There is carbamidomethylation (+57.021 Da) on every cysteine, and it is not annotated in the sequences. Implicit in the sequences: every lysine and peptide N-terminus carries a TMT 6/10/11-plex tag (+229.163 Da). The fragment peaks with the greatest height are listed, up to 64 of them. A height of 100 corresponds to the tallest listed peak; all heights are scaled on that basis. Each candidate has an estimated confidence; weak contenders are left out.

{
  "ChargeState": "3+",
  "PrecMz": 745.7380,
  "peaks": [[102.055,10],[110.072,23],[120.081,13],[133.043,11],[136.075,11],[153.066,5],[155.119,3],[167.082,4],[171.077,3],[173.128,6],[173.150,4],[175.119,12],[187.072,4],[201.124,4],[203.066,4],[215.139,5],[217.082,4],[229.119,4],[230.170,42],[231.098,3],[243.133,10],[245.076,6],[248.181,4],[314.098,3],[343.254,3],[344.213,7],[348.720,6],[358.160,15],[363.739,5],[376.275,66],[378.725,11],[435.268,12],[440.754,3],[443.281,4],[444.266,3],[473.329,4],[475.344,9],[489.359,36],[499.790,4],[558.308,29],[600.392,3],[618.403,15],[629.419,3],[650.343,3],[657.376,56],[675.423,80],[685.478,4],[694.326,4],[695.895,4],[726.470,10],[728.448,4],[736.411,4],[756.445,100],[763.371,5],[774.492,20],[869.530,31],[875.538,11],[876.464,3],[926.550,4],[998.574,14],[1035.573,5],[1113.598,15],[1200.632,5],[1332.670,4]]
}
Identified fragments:
376.275,y1
489.359,y2
618.403,y3
675.423,y4
774.492,y5
875.538,y6
1035.573,y7
344.213,b1
443.281,b2
558.308,b3
657.376,b4
756.445,b5
869.530,b6
998.574,b7
1113.598,b8
1200.632,b9
600.392,y3-H2O
728.448,a5
173.128,int(TV-CO)
187.072,int(GE)
201.124,int(TV)
203.066,int(DS)
215.139,int(LE-CO)
217.082,int(ED-CO)
243.133,int(LE)
245.076,int(ED)
358.160,int(LED)
102.055,imm(E)
133.043,imm(C(cam))
230.170,tag ion
Candidate: NVDVVLEDSCTVGEIK [near certain]
Modified residues: only the fixed ones; Elemental formula: C90[13C]8H165N21[15N]2O33S; Calculated monoisotopic mass: 2234.1870 Da; Precursor error: +2.3 ppm; Matched intensity: 75%; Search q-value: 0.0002; Source protein: FAS-associated factor 1 (Faf1, Q924K2); Residues: 110-125; Observed mass: 2234.192 Da; Order not shown by the fragments: none

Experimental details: The biological material was derived from Rattus norvegicus. Proteins were proteolysed with trypsin. MS instrument: LTQ Orbitrap Elite.